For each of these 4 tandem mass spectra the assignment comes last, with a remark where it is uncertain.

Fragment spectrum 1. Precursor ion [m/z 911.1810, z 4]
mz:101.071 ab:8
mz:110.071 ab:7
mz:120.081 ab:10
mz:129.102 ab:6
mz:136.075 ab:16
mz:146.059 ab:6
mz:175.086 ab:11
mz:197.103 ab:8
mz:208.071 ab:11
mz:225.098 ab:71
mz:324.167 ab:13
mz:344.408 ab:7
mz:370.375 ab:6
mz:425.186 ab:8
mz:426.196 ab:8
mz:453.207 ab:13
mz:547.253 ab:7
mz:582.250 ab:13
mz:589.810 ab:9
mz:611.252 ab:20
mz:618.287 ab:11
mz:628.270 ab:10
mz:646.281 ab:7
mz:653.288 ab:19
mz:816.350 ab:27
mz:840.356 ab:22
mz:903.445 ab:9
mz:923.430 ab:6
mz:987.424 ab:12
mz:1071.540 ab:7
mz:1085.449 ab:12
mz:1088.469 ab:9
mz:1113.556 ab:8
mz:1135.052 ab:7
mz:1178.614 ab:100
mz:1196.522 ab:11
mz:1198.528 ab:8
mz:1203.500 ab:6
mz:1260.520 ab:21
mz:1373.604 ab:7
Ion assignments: 101.071 [imm. Q]; 110.071 [imm. H]; 120.081 [imm. F]; 129.102 [y1-H2O]; 136.075 [imm. Y]; 197.103 [a2]; 225.098 [b2]; 324.167 [b3]; 425.186 [y3]; 453.207 [b4]; 547.253 [y5-CH4SO]; 582.250 [b5]; 611.252 [y5]; 653.288 [b6]; 816.350 [b7]; 840.356 [y7]; 923.430 [y8-CH4SO]; 987.424 [y8]; 1085.449 [b10]; 1088.469 [y9]; 1135.052 [b21 2+]; 1196.522 [y11-CH4SO]; 1198.528 [b11]; 1203.500 [y10]; 1260.520 [y11]; 1373.604 [y12]
Best match: SHVEEAYPGDILGLHNHGTIQIGDTFTQGEMM[+15.9949]K
P(correct): 50%
Competing matches: SHVEEAYPGDILGLHNHGTIQIGDTFTQGEM[+15.9949]MK (prob. 45%)
Positional isomers that this scan does not fully resolve.

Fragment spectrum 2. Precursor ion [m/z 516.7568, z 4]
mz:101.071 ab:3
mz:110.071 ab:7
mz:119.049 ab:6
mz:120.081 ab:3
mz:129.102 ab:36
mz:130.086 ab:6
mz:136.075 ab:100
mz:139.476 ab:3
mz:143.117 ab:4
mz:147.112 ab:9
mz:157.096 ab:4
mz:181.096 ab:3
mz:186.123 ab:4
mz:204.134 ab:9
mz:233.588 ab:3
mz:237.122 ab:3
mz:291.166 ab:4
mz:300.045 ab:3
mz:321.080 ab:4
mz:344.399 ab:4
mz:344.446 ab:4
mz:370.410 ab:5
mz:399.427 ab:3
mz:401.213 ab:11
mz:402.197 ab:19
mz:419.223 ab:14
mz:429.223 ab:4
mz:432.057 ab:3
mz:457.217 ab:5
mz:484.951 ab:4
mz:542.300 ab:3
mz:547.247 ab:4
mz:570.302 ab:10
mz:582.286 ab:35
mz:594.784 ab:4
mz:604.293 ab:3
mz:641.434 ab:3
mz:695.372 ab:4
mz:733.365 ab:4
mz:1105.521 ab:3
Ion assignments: 101.071 [imm. Q]; 110.071 [imm. H]; 129.102 [a2]; 130.086 [y1-NH3]; 136.075 [imm. Y]; 147.112 [y1]; 157.096 [b2]; 186.123 [y2-H2O]; 204.134 [y2]; 291.166 [y3]; 401.213 [y4-H2O]; 402.197 [y4-NH3]; 419.223 [y4]; 429.223 [a4]; 457.217 [b4]; 570.302 [b5]; 582.286 [y5]; 594.784 [b10-H2O 2+]; 695.372 [y6]; 733.365 [b6]; 1105.521 [b9]
Best match: GVYHLYKDETYLYQSGK
P(correct): 99%
Modifications: none
Backbone bonds with an ion: 11 of 16

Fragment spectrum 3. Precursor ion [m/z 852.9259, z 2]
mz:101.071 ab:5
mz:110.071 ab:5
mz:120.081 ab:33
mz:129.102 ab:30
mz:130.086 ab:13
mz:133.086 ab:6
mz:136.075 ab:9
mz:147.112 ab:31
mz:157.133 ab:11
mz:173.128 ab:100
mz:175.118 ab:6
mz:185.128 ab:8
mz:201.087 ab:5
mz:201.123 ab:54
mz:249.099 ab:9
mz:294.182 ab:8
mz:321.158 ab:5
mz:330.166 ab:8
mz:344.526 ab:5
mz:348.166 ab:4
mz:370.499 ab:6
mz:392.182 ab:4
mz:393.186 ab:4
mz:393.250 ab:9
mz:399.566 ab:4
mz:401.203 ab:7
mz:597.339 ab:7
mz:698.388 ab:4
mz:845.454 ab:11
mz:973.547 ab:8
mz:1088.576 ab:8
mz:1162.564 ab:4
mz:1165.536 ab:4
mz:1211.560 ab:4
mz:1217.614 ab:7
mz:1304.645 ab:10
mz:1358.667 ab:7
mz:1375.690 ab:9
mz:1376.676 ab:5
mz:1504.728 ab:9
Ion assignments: 120.081 [imm. F]; 129.102 [y1-H2O]; 130.086 [y1-NH3]; 147.112 [y1]; 173.128 [a2]; 201.087 [int EA]; 201.123 [b2]; 294.182 [y2]; 330.166 [b3]; 393.250 [y3]; 401.203 [b4]; 597.339 [y5]; 698.388 [y6]; 845.454 [y7]; 973.547 [y8]; 1088.576 [y9]; 1165.536 [b11]; 1217.614 [y10]; 1304.645 [y11]; 1358.667 [y12-NH3]; 1375.690 [y12]; 1504.728 [y13]
Best match: TVEASEDKFTGFVFK
P(correct): 99%
Modifications: none
Backbone bonds with an ion: 13 of 14

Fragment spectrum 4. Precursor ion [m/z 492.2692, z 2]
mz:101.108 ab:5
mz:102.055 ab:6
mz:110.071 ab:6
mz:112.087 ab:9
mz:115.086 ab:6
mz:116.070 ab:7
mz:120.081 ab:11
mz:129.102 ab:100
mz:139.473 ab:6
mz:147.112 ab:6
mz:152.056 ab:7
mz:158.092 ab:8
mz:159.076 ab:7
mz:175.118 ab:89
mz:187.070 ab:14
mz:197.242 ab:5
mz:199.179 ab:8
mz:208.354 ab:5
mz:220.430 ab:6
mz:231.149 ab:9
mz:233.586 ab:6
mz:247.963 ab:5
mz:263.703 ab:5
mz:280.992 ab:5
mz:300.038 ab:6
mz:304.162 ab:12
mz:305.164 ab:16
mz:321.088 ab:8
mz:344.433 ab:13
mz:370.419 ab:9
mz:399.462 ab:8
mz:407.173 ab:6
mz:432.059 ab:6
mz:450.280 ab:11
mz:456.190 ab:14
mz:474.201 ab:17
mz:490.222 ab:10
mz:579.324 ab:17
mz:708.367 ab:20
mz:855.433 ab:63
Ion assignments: 101.108 [a1]; 102.055 [imm. E]; 112.087 [imm. R-NH3]; 120.081 [imm. F]; 158.092 [y1-NH3]; 175.118 [y1]; 450.280 [y3]; 579.324 [y4]; 708.367 [y5]; 855.433 [y6]
Best match: KFEEFKR
P(correct): 99%
Modifications: none
Backbone bonds with an ion: 5 of 6

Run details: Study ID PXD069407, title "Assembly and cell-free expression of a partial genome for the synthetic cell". A multicistronic plasmid carrying several genes relevant to a synthetic cell, forming a partial minimal genome, was expressed in the recombinant PURE cell-free system. Digest: trypsin. Instrument | Q Exactive.